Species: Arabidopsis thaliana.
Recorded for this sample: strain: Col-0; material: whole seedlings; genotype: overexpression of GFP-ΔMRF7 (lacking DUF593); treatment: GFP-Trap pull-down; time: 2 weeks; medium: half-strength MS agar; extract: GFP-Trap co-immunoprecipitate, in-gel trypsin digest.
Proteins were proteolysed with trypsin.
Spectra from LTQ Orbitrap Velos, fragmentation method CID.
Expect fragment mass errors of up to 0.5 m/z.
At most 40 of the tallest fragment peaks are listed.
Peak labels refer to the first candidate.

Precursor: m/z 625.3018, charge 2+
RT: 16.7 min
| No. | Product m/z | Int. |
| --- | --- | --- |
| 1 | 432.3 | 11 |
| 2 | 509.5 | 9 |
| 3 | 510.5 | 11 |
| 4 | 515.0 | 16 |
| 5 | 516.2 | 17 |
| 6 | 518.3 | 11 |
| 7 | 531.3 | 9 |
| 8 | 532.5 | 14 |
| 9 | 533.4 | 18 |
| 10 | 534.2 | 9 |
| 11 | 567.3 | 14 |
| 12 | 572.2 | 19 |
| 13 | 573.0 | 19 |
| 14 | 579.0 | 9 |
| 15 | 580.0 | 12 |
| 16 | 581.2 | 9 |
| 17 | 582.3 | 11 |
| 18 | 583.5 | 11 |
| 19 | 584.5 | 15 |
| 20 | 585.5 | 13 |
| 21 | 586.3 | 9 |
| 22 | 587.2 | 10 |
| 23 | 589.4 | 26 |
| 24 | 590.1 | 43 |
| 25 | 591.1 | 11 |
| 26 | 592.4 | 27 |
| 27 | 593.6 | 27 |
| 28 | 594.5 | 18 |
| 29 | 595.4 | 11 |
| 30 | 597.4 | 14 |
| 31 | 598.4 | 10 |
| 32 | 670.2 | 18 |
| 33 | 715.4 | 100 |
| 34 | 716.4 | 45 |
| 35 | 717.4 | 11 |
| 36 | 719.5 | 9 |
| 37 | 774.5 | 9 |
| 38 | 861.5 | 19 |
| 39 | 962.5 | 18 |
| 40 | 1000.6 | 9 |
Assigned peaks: y8 861.5, y9 962.5, y4 432.3, b6-H2O 587.2, y5 531.3, y7 774.5
ID: TGETSENVEVGK
P(correct): 90%
PTMs: none | Bond coverage: 5 of 11 | Precursor neutral mass: 1248.589 Da | Order not shown by the fragments: T1-E3, E6-N7, E9-K12